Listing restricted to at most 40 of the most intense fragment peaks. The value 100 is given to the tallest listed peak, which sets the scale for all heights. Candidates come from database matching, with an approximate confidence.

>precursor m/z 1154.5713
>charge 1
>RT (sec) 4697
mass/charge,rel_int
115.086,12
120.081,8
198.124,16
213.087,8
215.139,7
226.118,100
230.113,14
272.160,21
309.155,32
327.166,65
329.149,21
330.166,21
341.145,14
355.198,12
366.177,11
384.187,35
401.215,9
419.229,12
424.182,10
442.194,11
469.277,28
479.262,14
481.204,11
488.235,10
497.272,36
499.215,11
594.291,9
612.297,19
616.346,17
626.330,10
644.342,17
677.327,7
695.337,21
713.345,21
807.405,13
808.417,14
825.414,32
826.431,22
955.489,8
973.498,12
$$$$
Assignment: TLDPQTGLFY (probable, 85%); else TLDPQGTLFY (unlikely, 15%)
Two adjacent residues could be the other way round.
Modifications: none
Molecular formula: C54H79N11O17
Calculated monoisotopic mass: 1153.5655 Da
Bond coverage: 5 of 9
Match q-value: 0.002
Source protein: BRCA2-interacting transcriptional repressor EMSY (EMSY, Q7Z589)
Species: Homo sapiens
Neutral mass: 1153.564 Da
Identified fragments for the leading candidate: 329.149 (y2+) | 825.414 (y7+) | 215.139 (b2+) | 330.166 (b3+) | 713.345 (b7+) | 826.431 (b8+) | 973.498 (b9+) | 807.405 (y7-H2O+) | 695.337 (b7-H2O+) | 808.417 (b8-H2O+) | 955.489 (b9-H2O+) | 272.160 (int. TGL) | 309.155 (int. PQT-H2O) | 327.166 (int. PQT) | 341.145 (int. DPQ) | 384.187 (int. PQTG) | 419.229 (int. TGLF) | 442.194 (int. DPQT) | 497.272 (int. PQTGL) | 644.342 (int. PQTGLF) | 120.081 (immonium F)

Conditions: The sample was taken from Homo sapiens. Conditions of this sample: extract: HLA-I bound peptides (immunoprecipitation). Undigested sample; no protease applied. The measurements used Orbitrap Fusion Lumos as the mass spectrometer and HCD for fragmentation.